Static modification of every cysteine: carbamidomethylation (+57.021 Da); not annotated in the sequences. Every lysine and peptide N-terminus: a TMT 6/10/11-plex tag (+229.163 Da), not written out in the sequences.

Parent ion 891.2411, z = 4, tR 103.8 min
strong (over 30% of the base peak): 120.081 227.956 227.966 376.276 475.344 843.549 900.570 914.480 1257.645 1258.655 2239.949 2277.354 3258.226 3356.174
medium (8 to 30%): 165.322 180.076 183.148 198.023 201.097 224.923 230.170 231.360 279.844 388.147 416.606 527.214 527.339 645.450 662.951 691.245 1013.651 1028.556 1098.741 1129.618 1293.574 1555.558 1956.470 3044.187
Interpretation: SPLTGNDLTEPIEFNLMFATQIGPTGLVK
Est. probability: 90%
PTMs: only the fixed ones; Formula: C156[13C]8H263N35[15N]2O48S; Theoretical neutral mass: 3560.9206 Da; Bonds covered: 9 of 28; From protein: Glycine--tRNA ligase (GlyRS, Q9VUK8); Location: 297-325; Taxon: Drosophila melanogaster; Residues whose order the peaks leave open: S1-L3, T4-D7, L8-E10, P11-Q21, P24-T25, G26-L27
Fragment matches: immonium F 120.08, cleaved tag 230.17, y1 376.28, int. TGND 388.15, y2 475.34, b3 527.34, y4 645.45, y6 843.55, y7 900.57, b7 914.48, y8 1013.65, b10 1257.65, b10+i 1258.66

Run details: Sample origin: Drosophila melanogaster. Experimental condition: material: embryos; time: 18-24 h after egg laying; extract: anti-HA immunoprecipitation; mixed conditions: BRWD3-HA IP and Oregon-R control IP, 3 replicates each. Proteins were subjected to digestion with trypsin. Instrument and fragmentation method: Orbitrap Fusion, HCD.